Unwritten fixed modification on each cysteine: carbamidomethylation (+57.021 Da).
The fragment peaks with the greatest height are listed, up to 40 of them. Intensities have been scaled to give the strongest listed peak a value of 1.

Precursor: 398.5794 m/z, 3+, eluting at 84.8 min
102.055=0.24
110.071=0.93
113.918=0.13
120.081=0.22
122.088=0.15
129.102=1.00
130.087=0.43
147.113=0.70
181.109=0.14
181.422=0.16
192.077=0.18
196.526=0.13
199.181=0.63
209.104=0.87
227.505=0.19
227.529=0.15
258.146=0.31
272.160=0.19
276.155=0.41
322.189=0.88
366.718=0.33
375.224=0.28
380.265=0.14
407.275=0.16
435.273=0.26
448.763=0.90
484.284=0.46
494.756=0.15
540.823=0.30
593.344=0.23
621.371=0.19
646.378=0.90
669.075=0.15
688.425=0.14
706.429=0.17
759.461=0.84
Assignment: LLAHIGTLVEK - 99%
Modified residues: none | Chemical formula: C55H96N14O15 | Theoretical neutral mass: 1192.7180 Da | Mass error: -1.3 ppm | Backbone bonds with an ion: 9 of 10 | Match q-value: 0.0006 | Protein: Acyl-coenzyme A oxidase (POX1, P13711) | Protein's organism: Saccharomyces cerevisiae | Neutral mass: 1192.716 Da | Residues whose order the peaks leave open: G6-T7
Fragment assignments:
102.055,imm(E)
110.071,imm(H)
129.102,y(1)-18
130.087,y(1)-17
147.113,y(1)
181.109,internal AH-28
199.181,a(2)
209.104,internal AH
258.146,y(2)-18
272.160,internal IGT
276.155,y(2)
322.189,internal LAH
375.224,y(3)
407.275,a(4)
435.273,b(4)
448.763,y(8)^2
484.284,y(9)^2
540.823,y(10)^2
646.378,y(6)
706.429,b(7)
759.461,y(7)

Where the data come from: Sample source (organism): Saccharomyces cerevisiae. Recorded for this sample: material: mitochondria. Proteolytic enzyme: trypsin. What were the spectra measured on? Orbitrap Exploris 480.